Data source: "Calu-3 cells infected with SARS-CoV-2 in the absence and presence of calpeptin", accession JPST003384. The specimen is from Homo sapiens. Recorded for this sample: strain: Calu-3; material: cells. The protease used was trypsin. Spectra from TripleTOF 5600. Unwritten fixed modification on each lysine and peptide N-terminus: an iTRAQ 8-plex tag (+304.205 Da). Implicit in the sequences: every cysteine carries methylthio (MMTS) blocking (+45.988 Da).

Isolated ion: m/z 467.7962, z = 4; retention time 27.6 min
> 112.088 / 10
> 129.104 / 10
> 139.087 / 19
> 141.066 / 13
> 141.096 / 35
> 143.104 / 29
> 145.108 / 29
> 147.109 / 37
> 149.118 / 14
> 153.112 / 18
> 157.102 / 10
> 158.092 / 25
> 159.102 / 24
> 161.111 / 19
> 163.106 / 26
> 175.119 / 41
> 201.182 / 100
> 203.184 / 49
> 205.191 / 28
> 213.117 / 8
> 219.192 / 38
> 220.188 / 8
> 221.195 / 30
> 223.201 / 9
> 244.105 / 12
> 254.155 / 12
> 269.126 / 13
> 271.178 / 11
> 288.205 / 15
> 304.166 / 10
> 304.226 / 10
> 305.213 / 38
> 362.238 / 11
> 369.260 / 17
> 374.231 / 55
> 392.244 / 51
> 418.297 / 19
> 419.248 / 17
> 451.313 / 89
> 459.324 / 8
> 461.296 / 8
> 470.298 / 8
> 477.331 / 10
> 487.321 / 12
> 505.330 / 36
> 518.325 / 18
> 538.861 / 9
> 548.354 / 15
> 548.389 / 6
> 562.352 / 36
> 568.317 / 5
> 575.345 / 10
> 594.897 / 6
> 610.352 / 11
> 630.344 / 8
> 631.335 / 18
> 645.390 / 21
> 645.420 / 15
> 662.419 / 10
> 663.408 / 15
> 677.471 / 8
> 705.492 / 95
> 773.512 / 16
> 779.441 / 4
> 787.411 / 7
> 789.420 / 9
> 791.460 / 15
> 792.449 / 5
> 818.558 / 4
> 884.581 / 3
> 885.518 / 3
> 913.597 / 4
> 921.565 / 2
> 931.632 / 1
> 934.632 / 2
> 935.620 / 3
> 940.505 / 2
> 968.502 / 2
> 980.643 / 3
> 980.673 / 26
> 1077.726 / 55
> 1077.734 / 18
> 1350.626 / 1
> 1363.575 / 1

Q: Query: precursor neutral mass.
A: The m/z less the proton mass (1.00728), all multiplied by 4, is 1867.156 Da.

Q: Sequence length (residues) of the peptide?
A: The peptide is 9 residues long.

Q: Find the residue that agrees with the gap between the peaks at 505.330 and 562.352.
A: The gap amounts to 57.022; the matching residue is glycine (G) at residue mass 57.021.

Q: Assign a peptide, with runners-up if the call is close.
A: SLGTQPPKK (99%)

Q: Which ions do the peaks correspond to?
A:
ion	m/z
cleaved tag	305.21
b1	392.24
a2	477.33
b2-H2O	487.32
b2	505.33
b3	562.35
b4-H2O	645.39
b5	791.46
y3	980.67
y4	1077.73

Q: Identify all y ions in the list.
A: y3 and y4.